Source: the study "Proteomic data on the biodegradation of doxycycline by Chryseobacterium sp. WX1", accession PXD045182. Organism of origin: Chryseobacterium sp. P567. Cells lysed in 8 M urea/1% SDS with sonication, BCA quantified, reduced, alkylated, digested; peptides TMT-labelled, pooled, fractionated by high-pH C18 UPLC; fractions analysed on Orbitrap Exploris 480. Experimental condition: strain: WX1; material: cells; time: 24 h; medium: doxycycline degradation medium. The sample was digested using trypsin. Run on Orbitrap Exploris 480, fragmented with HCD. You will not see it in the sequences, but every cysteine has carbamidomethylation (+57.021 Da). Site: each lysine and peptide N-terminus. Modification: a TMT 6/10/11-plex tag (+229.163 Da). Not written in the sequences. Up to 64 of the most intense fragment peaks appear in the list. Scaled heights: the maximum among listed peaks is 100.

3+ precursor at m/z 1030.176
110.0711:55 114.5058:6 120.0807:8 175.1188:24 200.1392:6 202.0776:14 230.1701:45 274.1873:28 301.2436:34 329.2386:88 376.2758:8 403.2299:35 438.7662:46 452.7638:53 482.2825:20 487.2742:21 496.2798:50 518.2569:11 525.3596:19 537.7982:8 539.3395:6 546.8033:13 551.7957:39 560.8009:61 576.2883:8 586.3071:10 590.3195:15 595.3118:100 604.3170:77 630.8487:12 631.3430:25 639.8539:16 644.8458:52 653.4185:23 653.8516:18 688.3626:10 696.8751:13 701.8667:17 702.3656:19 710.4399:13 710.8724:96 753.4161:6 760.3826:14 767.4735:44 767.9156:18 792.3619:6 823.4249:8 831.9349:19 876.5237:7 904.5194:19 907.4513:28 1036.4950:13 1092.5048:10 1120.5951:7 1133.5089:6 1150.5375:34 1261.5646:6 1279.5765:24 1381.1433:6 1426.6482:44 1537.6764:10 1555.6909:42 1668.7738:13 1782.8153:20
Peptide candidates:
- VPVQGGHSESVNIEFENEFELDEVR, very strong
Modifications: only the fixed ones; Chemical formula: C132[13C]4H207N34[15N]O47; Bond coverage: 22 of 24; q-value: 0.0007; Source protein: Aspartate-semialdehyde dehydrogenase (asd, A0AAD0YXN7); Precursor neutral mass: 3087.506 Da; Residues whose order the peaks leave open: P2-V3, G6-H7
Fragment matches:
* 110.0711 = imm. H
* 120.0807 = imm. F
* 175.1188 = y1
* 230.1701 = tag ion
* 274.1873 = y2
* 301.2436 = a1
* 329.2386 = b1
* 403.2299 = y3
* 452.7638 = b7²⁺
* 487.2742 = b8-H2O²⁺
* 496.2798 = b8²⁺
* 518.2569 = y4
* 525.3596 = b3
* 551.7957 = b9-H2O²⁺
* 560.8009 = b9²⁺
* 576.2883 = internal-PVQGGH
* 595.3118 = b10-H2O²⁺
* 604.3170 = b10²⁺
* 631.3430 = y5
* 644.8458 = b11-H2O²⁺
* 653.4185 = b4
* 653.8516 = b11²⁺
* 701.8667 = b12-H2O²⁺
* 702.3656 = b12-NH3²⁺
* 710.4399 = b5
* 710.8724 = b12²⁺
* 760.3826 = y6
* 823.4249 = b14-NH3²⁺
* 831.9349 = b14²⁺
* 876.5237 = a7
* 904.5194 = b7
* 907.4513 = y7
* 1036.4950 = y8
* 1120.5951 = b9
* 1133.5089 = y9-NH3
* 1150.5375 = y9
* 1261.5646 = y10-H2O
* 1279.5765 = y10
* 1426.6482 = y11
* 1537.6764 = y12-H2O
* 1555.6909 = y12
* 1668.7738 = y13
* 1782.8153 = y14